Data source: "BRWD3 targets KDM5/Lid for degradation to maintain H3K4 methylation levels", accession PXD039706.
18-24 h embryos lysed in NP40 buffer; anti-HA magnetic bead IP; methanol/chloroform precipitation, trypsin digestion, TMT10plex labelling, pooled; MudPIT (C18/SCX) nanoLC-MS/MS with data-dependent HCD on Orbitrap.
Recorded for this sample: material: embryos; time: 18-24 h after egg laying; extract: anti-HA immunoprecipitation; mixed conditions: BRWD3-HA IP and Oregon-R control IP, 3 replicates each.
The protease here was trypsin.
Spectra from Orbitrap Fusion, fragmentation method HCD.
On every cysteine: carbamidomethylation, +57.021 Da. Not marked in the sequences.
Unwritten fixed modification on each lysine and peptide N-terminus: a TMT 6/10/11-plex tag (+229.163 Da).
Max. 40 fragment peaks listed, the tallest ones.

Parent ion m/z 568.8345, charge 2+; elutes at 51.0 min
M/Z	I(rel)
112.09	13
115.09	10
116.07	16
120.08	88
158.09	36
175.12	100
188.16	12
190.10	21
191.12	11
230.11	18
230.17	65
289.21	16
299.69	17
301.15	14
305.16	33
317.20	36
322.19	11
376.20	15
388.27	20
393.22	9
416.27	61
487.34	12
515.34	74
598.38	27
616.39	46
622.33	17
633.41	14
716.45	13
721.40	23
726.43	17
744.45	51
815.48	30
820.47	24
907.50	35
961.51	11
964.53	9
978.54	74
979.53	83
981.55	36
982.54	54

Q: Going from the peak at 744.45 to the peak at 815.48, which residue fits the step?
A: Spacing 71.03 -> alanine (A), residue mass 71.04.

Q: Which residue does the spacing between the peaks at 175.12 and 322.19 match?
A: Spacing 147.07 -> phenylalanine (F), residue mass 147.07.

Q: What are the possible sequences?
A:
- SVVTQAFR, probability 0.99

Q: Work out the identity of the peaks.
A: 112.09 (immonium R-NH3), 120.08 (immonium F), 158.09 (y1-NH3), 175.12 (y1), 230.11 (int(TQ)), 230.17 (cleaved tag), 289.21 (a1), 301.15 (int(TQA)), 305.16 (y2-NH3), 317.20 (b1), 322.19 (y2), 376.20 (y3-NH3), 388.27 (a2), 393.22 (y3), 416.27 (b2), 487.34 (a3), 515.34 (b3), 598.38 (b4-H2O), 616.39 (b4), 622.33 (y5), 716.45 (a5), 721.40 (y6), 726.43 (b5-H2O), 744.45 (b5), 815.48 (b6), 820.47 (y7)

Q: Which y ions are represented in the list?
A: y1, y2, y3, y5, y6 and y7.